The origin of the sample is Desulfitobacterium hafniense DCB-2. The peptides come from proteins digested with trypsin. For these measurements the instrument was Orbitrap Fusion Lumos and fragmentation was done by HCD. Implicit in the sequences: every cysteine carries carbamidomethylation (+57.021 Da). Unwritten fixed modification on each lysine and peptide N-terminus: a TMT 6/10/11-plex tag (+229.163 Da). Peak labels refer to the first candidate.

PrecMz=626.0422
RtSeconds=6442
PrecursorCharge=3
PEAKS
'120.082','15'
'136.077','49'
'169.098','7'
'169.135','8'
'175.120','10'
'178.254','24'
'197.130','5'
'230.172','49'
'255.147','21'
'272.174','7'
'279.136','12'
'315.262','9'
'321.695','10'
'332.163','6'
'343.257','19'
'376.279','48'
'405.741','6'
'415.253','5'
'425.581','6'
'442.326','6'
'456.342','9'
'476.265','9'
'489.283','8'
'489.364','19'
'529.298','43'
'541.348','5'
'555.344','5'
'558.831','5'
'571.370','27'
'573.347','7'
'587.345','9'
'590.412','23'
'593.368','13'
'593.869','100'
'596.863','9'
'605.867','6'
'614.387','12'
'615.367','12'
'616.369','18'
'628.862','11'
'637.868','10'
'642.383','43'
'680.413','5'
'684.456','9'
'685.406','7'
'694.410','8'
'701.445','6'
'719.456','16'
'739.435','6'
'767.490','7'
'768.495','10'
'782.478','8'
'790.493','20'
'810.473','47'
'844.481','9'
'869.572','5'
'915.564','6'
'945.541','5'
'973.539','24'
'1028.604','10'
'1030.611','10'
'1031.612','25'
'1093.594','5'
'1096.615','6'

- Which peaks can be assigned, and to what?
  376.28: y1 +K, 489.36: y2 +I, 590.41: y3 +T, 719.46: y4 +E, 790.49: y5 +A, 415.25: b2 +AN, 529.30: b3 +N, 642.38: b4 +L, 739.44: b5 +P, 810.47: b6 +A, 973.54: b7 +Y, 701.45: y4-H2O, 614.39: a4, 782.48: a6, 945.54: a7, 332.16: int PAY, 136.08: immonium Y, 230.17: whole tag

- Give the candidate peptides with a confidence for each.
  ANNLPAYIAETIK
Confidence: very strong
Not ruled out: none

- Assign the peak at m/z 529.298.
  At m/z 529.298 the ion is b3, which denotes the first 3 residues (ANN), charge 1+.